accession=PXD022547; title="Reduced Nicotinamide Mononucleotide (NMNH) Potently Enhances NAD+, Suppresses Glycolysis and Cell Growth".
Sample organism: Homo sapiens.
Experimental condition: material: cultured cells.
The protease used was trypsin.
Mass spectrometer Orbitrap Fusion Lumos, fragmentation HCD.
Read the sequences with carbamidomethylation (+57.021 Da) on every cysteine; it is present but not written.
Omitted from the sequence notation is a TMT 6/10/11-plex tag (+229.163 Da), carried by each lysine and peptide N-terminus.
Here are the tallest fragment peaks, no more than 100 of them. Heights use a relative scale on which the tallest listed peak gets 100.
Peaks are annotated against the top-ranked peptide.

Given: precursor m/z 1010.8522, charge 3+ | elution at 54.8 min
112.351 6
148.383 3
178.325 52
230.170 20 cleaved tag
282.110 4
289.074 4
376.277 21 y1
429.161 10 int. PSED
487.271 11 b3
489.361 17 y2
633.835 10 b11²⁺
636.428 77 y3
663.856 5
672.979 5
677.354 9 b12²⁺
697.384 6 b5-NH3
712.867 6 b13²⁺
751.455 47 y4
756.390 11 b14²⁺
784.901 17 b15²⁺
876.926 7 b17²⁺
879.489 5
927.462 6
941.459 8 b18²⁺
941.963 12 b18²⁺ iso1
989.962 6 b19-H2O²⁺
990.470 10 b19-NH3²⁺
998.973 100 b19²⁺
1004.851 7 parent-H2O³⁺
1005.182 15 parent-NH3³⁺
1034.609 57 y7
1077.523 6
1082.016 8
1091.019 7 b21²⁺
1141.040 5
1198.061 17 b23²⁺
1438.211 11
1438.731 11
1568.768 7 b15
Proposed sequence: AGEARPGPTAESASGPSEDPSVN[+0.9840]FLK, near certain, 99%
Modifications: deamidation on N23; Explained intensity: 79%; Bonds covered: 14 of 25; Observed mass: 3029.535 Da; Residues the ladder does not order: A1-E3, A4-E11, P16-S17, P20-S21